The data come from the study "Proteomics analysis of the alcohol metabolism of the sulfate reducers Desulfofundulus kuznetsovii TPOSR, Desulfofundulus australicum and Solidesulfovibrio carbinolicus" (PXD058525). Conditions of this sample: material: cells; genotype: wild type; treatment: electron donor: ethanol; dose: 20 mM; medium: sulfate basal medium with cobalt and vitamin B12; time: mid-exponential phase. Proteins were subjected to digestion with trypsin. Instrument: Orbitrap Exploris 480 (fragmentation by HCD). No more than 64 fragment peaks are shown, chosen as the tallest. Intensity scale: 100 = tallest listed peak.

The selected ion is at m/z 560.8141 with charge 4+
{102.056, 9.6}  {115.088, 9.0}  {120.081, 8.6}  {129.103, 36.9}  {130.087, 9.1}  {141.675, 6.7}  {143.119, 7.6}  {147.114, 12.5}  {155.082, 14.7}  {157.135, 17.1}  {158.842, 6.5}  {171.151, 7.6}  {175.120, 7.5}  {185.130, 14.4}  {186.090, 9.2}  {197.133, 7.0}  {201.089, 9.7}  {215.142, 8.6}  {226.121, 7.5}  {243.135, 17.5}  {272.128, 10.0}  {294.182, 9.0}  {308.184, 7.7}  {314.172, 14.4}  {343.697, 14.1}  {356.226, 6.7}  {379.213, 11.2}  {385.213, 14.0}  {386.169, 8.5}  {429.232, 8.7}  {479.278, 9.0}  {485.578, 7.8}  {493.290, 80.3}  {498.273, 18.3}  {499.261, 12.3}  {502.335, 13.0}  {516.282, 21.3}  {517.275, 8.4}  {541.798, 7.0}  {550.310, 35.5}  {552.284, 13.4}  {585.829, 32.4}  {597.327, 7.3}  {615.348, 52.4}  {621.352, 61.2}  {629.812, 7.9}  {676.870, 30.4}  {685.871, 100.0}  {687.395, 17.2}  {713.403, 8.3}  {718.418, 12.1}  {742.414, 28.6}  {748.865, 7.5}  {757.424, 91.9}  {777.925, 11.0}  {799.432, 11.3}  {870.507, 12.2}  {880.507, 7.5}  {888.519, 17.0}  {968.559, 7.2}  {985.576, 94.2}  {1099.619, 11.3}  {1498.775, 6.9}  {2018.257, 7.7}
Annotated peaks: 102.056 = imm. E, 120.081 = b2-H2O^2, 129.103 = y1-H2O, 130.087 = y1-NH3, 147.114 = y1, 155.082 = int PG, 157.135 = int AI-CO, 185.130 = int AI, 186.090 = int QG, 201.089 = int EA, 215.142 = int LT, 243.135 = int IE, 272.128 = int EAA, 308.184 = b6^2, 314.172 = int AIE, 343.697 = b7^2, 379.213 = b8^2, 385.213 = int AAIE, 386.169 = int EAAN, 493.290 = y9^2, 498.273 = b5-H2O, 499.261 = b5-NH3, 502.335 = y4, 516.282 = b5, 541.798 = y10-NH3^2, 550.310 = y10^2, 585.829 = y11^2, 597.327 = b6-H2O, 615.348 = b6, 621.352 = y12^2, 676.870 = b14^2, 685.871 = y13^2, 718.418 = y6, 742.414 = y14^2, 757.424 = b8, 777.925 = y15^2, 870.507 = b9, 888.519 = y8, 968.559 = y9-NH3, 985.576 = y9, 1099.619 = y10
Possible sequences:
- KQGTTVAAIEAANPGLTDKNLK | 99%
Mods: none | Mass error: +4.5 ppm | Matched intensity: 84% | Backbone bonds with an ion: 13 of 21 | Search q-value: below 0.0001